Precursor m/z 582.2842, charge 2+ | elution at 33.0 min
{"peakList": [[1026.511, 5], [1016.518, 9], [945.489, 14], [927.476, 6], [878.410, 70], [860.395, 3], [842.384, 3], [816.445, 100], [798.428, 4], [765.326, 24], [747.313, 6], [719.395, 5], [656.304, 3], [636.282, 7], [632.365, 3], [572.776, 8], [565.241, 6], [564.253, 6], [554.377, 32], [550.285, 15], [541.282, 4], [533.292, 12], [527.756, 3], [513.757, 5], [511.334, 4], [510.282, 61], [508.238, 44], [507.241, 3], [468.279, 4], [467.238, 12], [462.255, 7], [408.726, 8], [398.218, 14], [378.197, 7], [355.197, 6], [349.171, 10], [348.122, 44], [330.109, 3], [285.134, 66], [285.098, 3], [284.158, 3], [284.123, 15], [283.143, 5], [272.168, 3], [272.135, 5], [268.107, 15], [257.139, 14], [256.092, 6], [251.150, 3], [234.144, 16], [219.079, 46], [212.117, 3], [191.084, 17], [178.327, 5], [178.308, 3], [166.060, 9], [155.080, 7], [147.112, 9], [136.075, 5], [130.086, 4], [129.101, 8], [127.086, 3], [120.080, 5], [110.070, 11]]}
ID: M[Oxidation]AEPSVAIDSK (firm)
Mass error: -0.1 ppm
Share of listed intensity explained: 43%
Cleavages seen: 10 of 10
Neutral mass: 1162.554 Da
Order not shown by the fragments: none
Marked peaks: y8 816.445, b2 219.079, b3 348.122, a2 191.084, y2 234.144, precursor-CH4SO++ 550.285, b3-CH4SO 284.123, y9 945.489, y5 533.292, y3 349.171, y1 147.112, y10 1016.518, y1-H2O 129.101, y8++ 408.726, b2-CH4SO 155.080, y4 462.255, y9-H2O 927.476, int PSVA 355.197, y7 719.395, y1-NH3 130.086, y8-H2O 798.428, int PSVAI 468.279, int PSV 284.158, b3-H2O 330.109, y6 632.365

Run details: The study covers Yarrowia lipolytica and Rhodotorula toruloides. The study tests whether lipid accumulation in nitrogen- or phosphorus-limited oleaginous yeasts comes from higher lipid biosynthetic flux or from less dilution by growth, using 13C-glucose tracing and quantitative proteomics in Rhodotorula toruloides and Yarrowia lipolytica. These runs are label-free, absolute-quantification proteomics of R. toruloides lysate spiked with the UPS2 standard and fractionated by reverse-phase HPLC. The sample: strain: IFO0880; material: cells; method: label-free data-dependent acquisition, Orbitrap Fusion Lumos. Cleaved with trypsin. Fragmentation: HCD.